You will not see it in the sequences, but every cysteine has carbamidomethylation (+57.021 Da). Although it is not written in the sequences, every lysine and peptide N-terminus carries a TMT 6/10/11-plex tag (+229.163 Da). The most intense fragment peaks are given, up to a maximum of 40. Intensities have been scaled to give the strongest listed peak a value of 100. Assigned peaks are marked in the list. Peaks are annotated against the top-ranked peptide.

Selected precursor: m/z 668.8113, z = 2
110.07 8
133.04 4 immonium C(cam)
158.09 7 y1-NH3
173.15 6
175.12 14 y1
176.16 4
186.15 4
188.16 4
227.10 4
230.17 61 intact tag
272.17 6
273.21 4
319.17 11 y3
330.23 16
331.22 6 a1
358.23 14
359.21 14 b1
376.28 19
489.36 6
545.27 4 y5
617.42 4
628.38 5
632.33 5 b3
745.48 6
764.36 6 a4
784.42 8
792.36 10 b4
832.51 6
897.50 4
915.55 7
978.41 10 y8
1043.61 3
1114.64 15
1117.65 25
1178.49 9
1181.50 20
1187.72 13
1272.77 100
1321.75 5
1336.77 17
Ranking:
- EWSCPESGR	99%
Modified residues: only the fixed ones; Monoisotopic mass: 1335.6080 Da; Bonds covered: 5 of 8; Protein: Low-density lipoprotein receptor-related protein 2 (LRP2, P98164); Position in protein: 270-278; Organism: Homo sapiens; Neutral mass: 1335.608 Da; Stretches of unproven order: W2-S3, P5-E6, S7-G8

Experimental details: This sample is of Homo sapiens origin. The sample: strain: iPSC line with NKX2-1 GFP and SFTPC tdTomato reporters; material: iPSC-derived alveolar epithelial type 2 cells; genotype: doxycycline-inducible KRAS G12D in AAVS1; extract: whole proteome; tmt mix: doxycycline vs vehicle. Proteins were proteolysed with trypsin. Instrument: Q Exactive HF-X. Multiply charged fragments may be listed at their singly charged m/z, since the data were charge-deconvoluted.